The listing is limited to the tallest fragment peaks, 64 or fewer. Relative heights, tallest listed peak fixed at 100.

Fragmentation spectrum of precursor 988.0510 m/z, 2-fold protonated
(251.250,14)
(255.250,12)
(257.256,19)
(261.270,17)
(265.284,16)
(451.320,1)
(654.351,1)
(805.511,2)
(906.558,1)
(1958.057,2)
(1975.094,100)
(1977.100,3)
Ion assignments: 451.320 y1 +K(+304.21), 805.511 y5, 906.558 y6 +T, 654.351 b2 +(+304.21)-YW, 1975.094 p
Potential peptides:
1. (+304.21)-YWLC(+57.02)AATGPSIK(+304.21) [90%]
Modified residues: a TMTpro tag on the N-terminus, carbamidomethylation on C4 and a TMTpro tag on K12 | Molecular formula: C79[13C]14H145N17[15N]4O23S | Calculated mass: 1974.0894 Da | Precursor error: -1.0 ppm | Intensity explained: 56% | Precursor neutral mass: 1974.087 Da | Stretches of unproven order: Y1-W2, L3-A6, G8-I11

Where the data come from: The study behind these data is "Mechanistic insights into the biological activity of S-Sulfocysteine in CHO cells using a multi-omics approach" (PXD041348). Sample from Cricetulus griseus. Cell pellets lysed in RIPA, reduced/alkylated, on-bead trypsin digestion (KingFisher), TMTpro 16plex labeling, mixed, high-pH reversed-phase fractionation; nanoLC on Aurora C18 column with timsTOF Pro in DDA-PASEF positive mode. Conditions of this sample: run type: fraction series; strain: CHO-K1 GS; material: cells; extract: tryptic peptides, high pH reversed-phase fraction; fraction: fraction 4. The peptides come from proteins digested with trypsin. Data were collected on timsTOF Pro.